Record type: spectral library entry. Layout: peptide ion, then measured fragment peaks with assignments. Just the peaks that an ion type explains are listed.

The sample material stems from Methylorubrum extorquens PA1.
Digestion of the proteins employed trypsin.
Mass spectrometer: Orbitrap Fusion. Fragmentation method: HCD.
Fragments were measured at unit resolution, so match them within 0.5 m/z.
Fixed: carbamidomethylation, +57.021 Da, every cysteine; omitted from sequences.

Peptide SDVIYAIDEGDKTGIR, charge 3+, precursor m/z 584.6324
136.15 11 [Y immonium],
157.04 21 [y(1)-H2O],
175.10 15 [y(1)],
185.07 12 [b(2)-H2O],
203.09 13 [b(2)],
302.05 28 [b(3)],
345.21 5 [y(3)],
495.98 8 [y(9) 2+],
552.41 26 [y(10) 2+],
574.31 15 [y(5)],
588.02 34 [y(11) 2+],
669.66 100 [y(12) 2+],
726.37 49 [y(13) 2+],
746.43 5 [y(7)],
775.82 20 [y(14) 2+],
875.49 9 [y(8)],
876.45 6 [y(8) 13C],
990.51 21 [y(9)],
1103.63 8 [y(10)]
Match confidence: 99%

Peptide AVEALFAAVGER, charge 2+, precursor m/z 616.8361
120.25 15 [F immonium],
143.16 58 [a(2)],
157.04 15 [y(1)-H2O],
171.05 58 [b(2)],
175.10 25 [y(1)],
272.31 15 [a(3)],
300.08 45 [b(3)],
304.00 12 [y(2)],
361.19 52 [y(3)],
371.14 45 [b(4)],
443.25 11 [y(4)-NH3],
460.18 27 [y(4)],
531.32 47 [y(5)],
602.40 50 [y(6)],
603.25 25 [y(6) 13C],
749.46 100 [y(7)],
750.50 36 [y(7) 13C],
862.63 51 [y(8)],
863.55 14 [y(8) 13C],
933.68 26 [y(9)],
1062.68 11 [y(10)]
Match confidence: 99%

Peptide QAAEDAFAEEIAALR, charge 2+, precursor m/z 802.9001
120.18 11 [F immonium],
157.26 17 [y(1)-H2O],
200.22 16 [b(2)],
288.36 13 [y(2)],
382.25 12 [b(4)-H2O],
672.42 14 [y(6)],
794.29 100 [precursor-H2O 2+],
872.56 34 [y(8)],
1019.70 50 [y(9)],
1020.71 34 [y(9) 13C],
1205.74 17 [y(11)],
1206.70 13 [y(11) 13C],
1405.74 13 [y(13)]
Match confidence: 99%

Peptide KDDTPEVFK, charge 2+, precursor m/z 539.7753
120.29 28 [F immonium],
129.20 100 [y(1)-H2O],
147.17 44 [y(1)],
227.20 20 [b(2)-NH3],
244.13 28 [b(2)],
294.22 43 [y(2)],
342.14 10 [b(3)-NH3],
359.02 16 [b(3)],
393.36 13 [y(3)],
443.14 12 [b(4)-NH3],
619.45 30 [y(5)],
669.36 8 [b(6)-NH3],
686.38 10 [b(6)],
720.46 23 [y(6)],
768.53 8 [b(7)-NH3],
785.49 13 [b(7)],
835.48 14 [y(7)],
933.50 10 [y(8)-NH3],
950.48 35 [y(8)]
Match confidence: 99%

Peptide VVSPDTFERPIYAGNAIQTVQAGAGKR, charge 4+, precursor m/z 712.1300
157.03 11 [y(1)-H2O],
171.24 100 [a(2)],
199.17 49 [b(2)],
343.21 10 [y(3)-NH3],
488.43 15 [y(5)],
559.23 30 [y(6)],
686.07 11 [y(14) 2+],
687.48 53 [y(7)],
688.45 16 [y(7) 13C],
738.82 15 [b(13) 2+],
746.38 9 [b(7)],
750.03 27 [y(21) 3+],
786.42 36 [y(8)],
787.25 10 [y(8) 13C],
854.56 48 [y(24) 3+],
883.37 98 [y(25) 3+],
887.57 32 [y(9)],
1015.56 16 [y(10)],
1128.77 12 [y(11)]
Match confidence: 99%